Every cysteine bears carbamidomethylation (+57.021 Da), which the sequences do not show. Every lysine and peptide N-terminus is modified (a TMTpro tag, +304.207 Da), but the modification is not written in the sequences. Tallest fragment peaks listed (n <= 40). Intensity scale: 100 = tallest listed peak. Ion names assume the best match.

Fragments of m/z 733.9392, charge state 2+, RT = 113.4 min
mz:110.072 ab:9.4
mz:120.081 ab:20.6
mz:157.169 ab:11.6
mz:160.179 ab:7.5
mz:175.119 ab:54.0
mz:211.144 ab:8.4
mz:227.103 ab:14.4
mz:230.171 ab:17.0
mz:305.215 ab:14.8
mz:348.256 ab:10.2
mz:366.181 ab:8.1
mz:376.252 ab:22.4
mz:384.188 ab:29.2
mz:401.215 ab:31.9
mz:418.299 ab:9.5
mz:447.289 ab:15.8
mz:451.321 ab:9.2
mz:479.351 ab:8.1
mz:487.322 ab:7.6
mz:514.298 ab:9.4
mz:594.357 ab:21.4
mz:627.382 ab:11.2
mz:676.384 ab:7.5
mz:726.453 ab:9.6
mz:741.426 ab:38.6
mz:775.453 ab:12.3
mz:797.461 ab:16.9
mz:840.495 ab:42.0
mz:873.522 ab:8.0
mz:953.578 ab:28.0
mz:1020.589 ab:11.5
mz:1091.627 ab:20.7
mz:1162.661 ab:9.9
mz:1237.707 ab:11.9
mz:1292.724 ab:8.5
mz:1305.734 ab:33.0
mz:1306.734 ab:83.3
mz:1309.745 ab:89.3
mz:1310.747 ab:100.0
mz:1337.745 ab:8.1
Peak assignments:
* 175.119 = y1 +R
* 401.215 = y3 +PE
* 514.298 = y4 +L
* 627.382 = y5 +L
* 726.453 = y6 +V
* 873.522 = y7 +F
* 1020.589 = y8 +F
* 1091.627 = y9 +A
* 376.252 = b1 +A
* 447.289 = b2 +A
* 594.357 = b3 +F
* 741.426 = b4 +F
* 840.495 = b5 +V
* 953.578 = b6 +L
* 384.188 = y3-NH3
* 348.256 = a1
* 211.144 = internal-LP
* 227.103 = internal-PE
* 366.181 = internal-AFF
* 120.081 = imm(F)
* 305.215 = intact tag
Call: AAFFVLLPER (prob. 99%)
PTMs: only the fixed ones
Elemental formula: C65[13C]7H112N14[15N]2O16
Cleavages seen: 8 of 9
Organism: Homo sapiens

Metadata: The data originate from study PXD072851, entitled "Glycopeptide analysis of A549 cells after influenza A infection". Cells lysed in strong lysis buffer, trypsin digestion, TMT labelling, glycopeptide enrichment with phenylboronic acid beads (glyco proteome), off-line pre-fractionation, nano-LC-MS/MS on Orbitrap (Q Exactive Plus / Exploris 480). Sample details: organism: Homo sapiens; influenza A virus; strain: A549; material: cells; fraction: F13. enzyme=trypsin. These are HCD spectra.